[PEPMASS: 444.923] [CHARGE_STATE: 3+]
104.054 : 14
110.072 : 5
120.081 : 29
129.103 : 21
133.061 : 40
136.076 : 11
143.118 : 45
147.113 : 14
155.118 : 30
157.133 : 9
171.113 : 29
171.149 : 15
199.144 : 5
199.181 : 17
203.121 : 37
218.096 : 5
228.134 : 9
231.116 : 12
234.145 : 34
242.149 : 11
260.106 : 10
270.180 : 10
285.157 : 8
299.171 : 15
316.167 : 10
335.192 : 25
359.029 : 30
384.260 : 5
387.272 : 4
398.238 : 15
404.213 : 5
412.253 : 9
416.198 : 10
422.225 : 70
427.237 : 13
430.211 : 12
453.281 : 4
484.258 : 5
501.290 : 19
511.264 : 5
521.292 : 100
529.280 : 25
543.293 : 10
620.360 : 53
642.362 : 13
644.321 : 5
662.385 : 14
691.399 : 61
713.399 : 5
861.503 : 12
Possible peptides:
- VMAGLGIAVVSTSK (very strong)
Modifications: none; Backbone bonds with an ion: 10 of 13; Measured neutral mass: 1331.747 Da
Peak annotations:
104.054 → imm(M)
129.103 → y1-H2O
143.118 → int(GL-CO)
147.113 → y1
171.113 → int(GL)
171.149 → int(VV-CO)
199.144 → int(VV)
203.121 → a2
228.134 → int(GLG)
231.116 → b2
234.145 → y2
242.149 → int(AGL)
260.106 → int(MAG)
270.180 → int(AVV)
299.171 → int(AGLG)
335.192 → y3
404.213 → y4-H2O
422.225 → y4
511.264 → b6-H2O
521.292 → y5
529.280 → b6
620.360 → y6
642.362 → b7
691.399 → y7
713.399 → b8
861.503 → y9

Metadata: Protease for the digest: trypsin. Instrument | Q Exactive.